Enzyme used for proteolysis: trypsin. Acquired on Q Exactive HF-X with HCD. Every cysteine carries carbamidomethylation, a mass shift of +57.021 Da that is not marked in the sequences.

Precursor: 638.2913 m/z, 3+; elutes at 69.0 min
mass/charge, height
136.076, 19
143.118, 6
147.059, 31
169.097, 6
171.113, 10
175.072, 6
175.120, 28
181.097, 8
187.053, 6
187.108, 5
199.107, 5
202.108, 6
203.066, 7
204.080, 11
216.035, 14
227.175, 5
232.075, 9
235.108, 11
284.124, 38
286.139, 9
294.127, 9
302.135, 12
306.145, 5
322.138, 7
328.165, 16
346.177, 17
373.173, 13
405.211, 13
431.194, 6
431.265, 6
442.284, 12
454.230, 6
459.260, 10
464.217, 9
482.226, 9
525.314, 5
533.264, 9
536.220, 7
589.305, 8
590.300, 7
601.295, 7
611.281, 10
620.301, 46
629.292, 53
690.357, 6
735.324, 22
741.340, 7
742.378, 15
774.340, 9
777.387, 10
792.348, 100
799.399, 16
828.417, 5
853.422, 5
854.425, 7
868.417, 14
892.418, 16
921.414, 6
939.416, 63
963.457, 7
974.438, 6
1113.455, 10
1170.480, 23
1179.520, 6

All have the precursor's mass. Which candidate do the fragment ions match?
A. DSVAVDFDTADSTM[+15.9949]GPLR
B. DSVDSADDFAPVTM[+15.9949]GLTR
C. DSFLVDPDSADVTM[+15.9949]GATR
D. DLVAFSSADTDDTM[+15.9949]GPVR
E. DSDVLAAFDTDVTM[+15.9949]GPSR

(A)

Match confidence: 99%
Assignments:
  175.072 a_2
  175.120 y_1
  203.066 b_2
  284.124 b_3-H2O
  286.139 int AVD
  302.135 b_3
  373.173 b_4
  442.284 y_4
  454.230 b_5-H2O
  482.226 y_9²⁺
  525.314 y_5-CH4SO
  589.305 y_5
  690.357 y_6
  777.387 y_7
  828.417 y_8-CH4SO
  892.418 y_8
  963.457 y_9
  1179.520 y_11